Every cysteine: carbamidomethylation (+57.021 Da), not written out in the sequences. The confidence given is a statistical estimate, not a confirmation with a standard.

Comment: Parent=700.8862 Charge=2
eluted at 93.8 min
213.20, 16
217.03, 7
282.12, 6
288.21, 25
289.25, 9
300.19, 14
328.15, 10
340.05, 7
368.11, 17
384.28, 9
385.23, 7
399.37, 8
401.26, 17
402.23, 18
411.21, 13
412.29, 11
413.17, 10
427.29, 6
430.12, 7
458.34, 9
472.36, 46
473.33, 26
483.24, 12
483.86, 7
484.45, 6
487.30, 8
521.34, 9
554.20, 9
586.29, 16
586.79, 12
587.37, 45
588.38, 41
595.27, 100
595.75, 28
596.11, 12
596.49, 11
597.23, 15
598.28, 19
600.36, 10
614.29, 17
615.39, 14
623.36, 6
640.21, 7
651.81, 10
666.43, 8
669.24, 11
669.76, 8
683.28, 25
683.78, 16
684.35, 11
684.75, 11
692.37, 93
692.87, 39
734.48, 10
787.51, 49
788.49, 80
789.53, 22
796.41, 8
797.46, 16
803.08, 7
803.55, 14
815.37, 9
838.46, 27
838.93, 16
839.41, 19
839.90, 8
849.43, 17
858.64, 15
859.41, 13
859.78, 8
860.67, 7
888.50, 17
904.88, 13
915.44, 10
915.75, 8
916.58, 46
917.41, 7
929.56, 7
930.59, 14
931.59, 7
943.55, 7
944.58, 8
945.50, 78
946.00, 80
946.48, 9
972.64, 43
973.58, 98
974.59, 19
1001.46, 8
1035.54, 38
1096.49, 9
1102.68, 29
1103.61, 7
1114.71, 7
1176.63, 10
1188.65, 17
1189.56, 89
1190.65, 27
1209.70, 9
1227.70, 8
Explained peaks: y2+ +LR at 288.21, y4+ +AL at 472.36, y5+ +D at 587.37, y7+ +SL at 787.51, y8+ +A at 858.64, y9+ +G at 915.44, y10+ +G at 972.64, y12+ +SE at 1188.65, y12++ at 595.27, b2+ +VL at 213.20, b3+ +S at 300.19, b7+ at 614.29, b10+ +SLD at 929.56, y3-NH3+ at 384.28, b3-H2O+ at 282.12, b4-H2O+ at 411.21, b8-H2O+ at 683.28, b9-H2O+ at 796.41, y3+ or a4+ at 401.26, a5+ or y9++ at 458.34, precursor-H2O++ at 692.37, precursor-NH3++ at 692.87
Best candidate: VLSEGGASLDALLR - 99%
Calculated monoisotopic mass: 1399.7671 Da | Precursor mass error: -6.6 ppm | Share of listed intensity explained: 31% | Protein: Chorismate synthase (AB1Y20_021024, A0AB34JKC2) | Measured neutral mass: 1399.758 Da

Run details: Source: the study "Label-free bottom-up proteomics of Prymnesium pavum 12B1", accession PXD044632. The sample is from Prymnesium parvum. Recorded for this sample: strain: 12B1; material: lyophilized cell pellet; extract: tryptic peptides (urea/SDS lysate). Proteins were cut into peptides with trypsin. The peptide ions were fragmented by CID; the mass spectrometer was Orbitrap Fusion. Fragments were measured at unit resolution, so match them within 0.5 m/z.